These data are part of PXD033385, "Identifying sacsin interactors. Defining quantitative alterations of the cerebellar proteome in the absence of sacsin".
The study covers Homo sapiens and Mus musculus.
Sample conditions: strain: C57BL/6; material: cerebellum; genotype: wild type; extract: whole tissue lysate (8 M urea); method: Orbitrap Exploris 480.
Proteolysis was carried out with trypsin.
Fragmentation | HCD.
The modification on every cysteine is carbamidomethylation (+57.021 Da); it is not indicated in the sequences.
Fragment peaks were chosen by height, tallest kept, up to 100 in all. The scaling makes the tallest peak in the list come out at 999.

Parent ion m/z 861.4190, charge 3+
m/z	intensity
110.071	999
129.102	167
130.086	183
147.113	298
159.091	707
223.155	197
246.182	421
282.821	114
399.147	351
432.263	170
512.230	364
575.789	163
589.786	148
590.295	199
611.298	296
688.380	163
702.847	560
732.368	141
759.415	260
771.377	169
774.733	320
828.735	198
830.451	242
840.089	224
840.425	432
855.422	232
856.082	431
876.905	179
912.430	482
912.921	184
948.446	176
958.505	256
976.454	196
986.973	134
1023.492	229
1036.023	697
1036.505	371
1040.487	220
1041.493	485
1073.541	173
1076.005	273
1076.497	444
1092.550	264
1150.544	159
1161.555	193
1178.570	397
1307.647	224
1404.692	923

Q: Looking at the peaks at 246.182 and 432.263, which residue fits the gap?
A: Spacing 186.081 -> tryptophan (W), residue mass 186.079.

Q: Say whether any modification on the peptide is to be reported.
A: Yes: oxidation on M1.

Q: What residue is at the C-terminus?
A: Lysine (K)

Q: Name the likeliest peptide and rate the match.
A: M(ox)NHIVTLSEHPSFDQAAGQAWVK
Certainty: very high

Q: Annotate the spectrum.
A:
| m/z | ion |
|---|---|
| 110.071 | immonium H |
| 129.102 | y1-H2O |
| 130.086 | y1-NH3 |
| 147.113 | y1 |
| 159.091 | immonium W |
| 246.182 | y2 |
| 399.147 | b3 |
| 432.263 | y3 |
| 512.230 | b4 |
| 589.786 | b10^2 |
| 611.298 | b5 |
| 688.380 | y6 |
| 702.847 | y13^2 |
| 759.415 | y7 |
| 771.377 | y14^2 |
| 830.451 | y8 |
| 840.089 | precursor-CH4SO^3 |
| 840.425 | precursor-CH4SO^3 iso1 |
| 855.422 | precursor-H2O^3 |
| 876.905 | b15^2 |
| 912.430 | b16^2 |
| 958.505 | y9 |
| 976.454 | b18^2 |
| 1023.492 | b9-H2O |
| 1036.023 | y19^2 |
| 1040.487 | b19^2 |
| 1041.493 | b9 |
| 1073.541 | y10 |
| 1076.005 | b20^2 |
| 1076.497 | b20^2 iso1 |
| 1092.550 | y20^2 |
| 1161.555 | b10-NH3 |
| 1178.570 | b10 |
| 1307.647 | y12 |
| 1404.692 | y13 |

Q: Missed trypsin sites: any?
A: No missed cleavages.

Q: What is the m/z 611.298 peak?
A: The ion b5 accounts for m/z 611.298: the first 5 residues (MNHIV), charge 1+.

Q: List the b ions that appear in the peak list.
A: b3, b4, b5, b9, b10, b15, b16, b18, b19 and b20.

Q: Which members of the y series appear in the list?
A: y1, y2, y3, y6, y7, y8, y9, y10, y12, y13, y14, y19 and y20.